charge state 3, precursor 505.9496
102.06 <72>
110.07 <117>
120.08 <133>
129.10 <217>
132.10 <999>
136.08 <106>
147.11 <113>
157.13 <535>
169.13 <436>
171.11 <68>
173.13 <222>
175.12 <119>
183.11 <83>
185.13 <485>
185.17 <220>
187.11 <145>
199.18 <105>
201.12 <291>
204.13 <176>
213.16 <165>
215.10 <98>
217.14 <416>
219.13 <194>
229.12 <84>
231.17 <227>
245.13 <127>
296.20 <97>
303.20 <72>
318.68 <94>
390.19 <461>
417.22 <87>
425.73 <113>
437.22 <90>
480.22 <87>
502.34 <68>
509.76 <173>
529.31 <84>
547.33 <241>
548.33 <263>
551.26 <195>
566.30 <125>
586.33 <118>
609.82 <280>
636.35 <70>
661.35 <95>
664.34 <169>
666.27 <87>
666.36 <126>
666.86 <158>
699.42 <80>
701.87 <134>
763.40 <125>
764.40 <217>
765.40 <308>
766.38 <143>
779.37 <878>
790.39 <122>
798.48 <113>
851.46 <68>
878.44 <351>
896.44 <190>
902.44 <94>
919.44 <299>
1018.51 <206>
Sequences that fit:
  IAISIVEEAEKEGK	0.99
Modifications: none; Mass error: +5.1 ppm; Share of listed intensity explained: 27%; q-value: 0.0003; Neutral mass: 1514.827 Da; Order taken from the database: A9-E12
Ion assignments: E immonium (102.06) | y1-H2O (129.10) | y1 (147.11) | a2 (157.13) | b2 (185.13) | y2-NH3 (187.11) | y2 (204.13) | y9 2+ (509.76) | y10 2+ (566.30) | y11 2+ (609.82) | y6 (661.35) | y12 2+ (666.36) | y12 2+ 13C (666.86) | y13 2+ (701.87) | y7 (790.39) | y8 (919.44) | y9 (1018.51)

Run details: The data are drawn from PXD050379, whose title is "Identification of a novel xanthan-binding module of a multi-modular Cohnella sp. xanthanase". The sample under study is from Cohnella sp. The proteins underwent trypsin digestion. MS instrument: Q Exactive HF | fragmentation: HCD.